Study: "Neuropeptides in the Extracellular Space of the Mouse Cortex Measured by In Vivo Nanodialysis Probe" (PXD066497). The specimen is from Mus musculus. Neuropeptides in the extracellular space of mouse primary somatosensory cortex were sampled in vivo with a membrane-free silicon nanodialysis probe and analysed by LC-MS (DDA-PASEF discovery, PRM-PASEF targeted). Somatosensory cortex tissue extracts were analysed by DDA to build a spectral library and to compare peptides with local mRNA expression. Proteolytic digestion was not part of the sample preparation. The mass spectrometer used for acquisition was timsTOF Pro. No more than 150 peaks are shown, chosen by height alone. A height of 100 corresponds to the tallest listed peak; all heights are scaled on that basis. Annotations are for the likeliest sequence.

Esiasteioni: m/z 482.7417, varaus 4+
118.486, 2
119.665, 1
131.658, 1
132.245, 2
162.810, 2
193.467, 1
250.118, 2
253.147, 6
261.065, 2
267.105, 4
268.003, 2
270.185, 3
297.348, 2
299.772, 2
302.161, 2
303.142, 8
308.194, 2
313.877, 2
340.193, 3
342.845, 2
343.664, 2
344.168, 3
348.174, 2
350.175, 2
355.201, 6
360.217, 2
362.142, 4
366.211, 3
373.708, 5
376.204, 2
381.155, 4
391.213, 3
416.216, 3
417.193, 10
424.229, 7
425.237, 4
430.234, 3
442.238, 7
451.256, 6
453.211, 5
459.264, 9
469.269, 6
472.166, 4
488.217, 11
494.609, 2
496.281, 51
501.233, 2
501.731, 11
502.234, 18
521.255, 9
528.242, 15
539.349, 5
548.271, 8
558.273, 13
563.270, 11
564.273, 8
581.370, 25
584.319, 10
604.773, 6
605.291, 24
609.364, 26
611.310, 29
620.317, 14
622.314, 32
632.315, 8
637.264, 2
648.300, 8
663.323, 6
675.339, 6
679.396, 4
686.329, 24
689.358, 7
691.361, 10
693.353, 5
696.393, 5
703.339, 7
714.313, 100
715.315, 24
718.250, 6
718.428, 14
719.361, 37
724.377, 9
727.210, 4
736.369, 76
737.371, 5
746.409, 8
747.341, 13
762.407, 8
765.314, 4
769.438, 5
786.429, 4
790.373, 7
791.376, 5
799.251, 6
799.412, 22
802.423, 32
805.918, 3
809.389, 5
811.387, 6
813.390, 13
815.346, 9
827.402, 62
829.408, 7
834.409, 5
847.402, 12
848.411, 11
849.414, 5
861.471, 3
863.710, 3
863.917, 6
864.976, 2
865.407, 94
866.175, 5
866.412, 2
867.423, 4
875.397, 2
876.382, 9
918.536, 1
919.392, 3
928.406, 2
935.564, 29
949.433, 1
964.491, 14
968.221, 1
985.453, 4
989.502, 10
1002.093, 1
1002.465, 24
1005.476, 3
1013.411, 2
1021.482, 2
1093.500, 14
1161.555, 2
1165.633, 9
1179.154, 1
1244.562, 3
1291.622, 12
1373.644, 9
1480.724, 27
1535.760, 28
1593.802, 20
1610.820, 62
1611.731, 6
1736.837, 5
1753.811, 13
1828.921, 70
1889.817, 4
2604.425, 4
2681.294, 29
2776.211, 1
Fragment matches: 442.238 = y4-NH3, 459.264 = y4, 496.281 = IRPE internal, 501.731 = y8²⁺, 558.273 = y9²⁺, 605.291 = y5-NH3, 736.369 = y6, 737.371 = y6 13C, 805.918 = y13²⁺, 813.390 = b7, 847.402 = y7-H2O, 848.411 = y7-H2O 13C, 849.414 = y7-H2O 13C2, 865.407 = y7, 866.412 = y7 13C, 985.453 = y8-NH3, 1002.465 = y8, 1480.724 = y12-NH3, 1593.802 = y13-NH3, 1610.820 = y13
Match: VCDIRPEIHENYRING (0.90)
Modified residues: none
Chemical formula: C82H130N26O26S
Precursor mass error: +0.3 ppm